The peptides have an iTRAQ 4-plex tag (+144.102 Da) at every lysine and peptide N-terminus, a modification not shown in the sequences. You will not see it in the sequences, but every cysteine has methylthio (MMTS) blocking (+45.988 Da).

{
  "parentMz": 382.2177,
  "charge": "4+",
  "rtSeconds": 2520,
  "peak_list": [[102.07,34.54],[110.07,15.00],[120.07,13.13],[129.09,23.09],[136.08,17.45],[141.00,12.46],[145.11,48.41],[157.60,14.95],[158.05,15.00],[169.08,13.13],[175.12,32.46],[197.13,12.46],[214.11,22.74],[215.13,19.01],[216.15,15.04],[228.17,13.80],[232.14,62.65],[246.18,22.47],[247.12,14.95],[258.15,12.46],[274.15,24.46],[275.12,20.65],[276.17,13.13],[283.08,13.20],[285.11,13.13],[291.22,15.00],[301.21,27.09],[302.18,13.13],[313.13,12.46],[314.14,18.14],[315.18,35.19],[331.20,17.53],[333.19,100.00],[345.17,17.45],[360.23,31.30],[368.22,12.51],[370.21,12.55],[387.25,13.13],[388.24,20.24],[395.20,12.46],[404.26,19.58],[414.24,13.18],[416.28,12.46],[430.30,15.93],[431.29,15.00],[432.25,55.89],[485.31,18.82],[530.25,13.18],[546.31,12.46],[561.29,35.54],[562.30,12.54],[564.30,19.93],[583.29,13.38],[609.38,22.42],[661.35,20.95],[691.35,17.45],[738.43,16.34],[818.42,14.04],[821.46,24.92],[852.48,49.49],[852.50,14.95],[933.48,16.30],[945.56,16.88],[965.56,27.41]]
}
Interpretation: STVEINQYKR (confidence 0.99)
Modifications: only the fixed ones
Formula: C61[13C]6H112N18[15N]2O20
Precursor error: -5.7 ppm
Matched intensity: 38%
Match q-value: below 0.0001
Source protein: Pyruvate dehydrogenase E1 component subunit alpha (pdhA, A0A179BPG4)
Order taken from the database: Q7-K9
Explained peaks: 175.12 -> y1, 738.43 -> y4, 852.48 -> y5, 965.56 -> y6, 232.14 -> b1, 333.19 -> b2, 432.25 -> b3, 561.29 -> b4, 430.30 -> y2-NH3, 315.18 -> b2-H2O, 414.24 -> b3-H2O, 404.26 -> a3, 136.08 -> imm Y, 145.11 -> tag ion

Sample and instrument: Origin (species): Acidithiobacillus ferrooxidans ATCC 53993. Digestion: trypsin. Which instrument? TripleTOF 5600.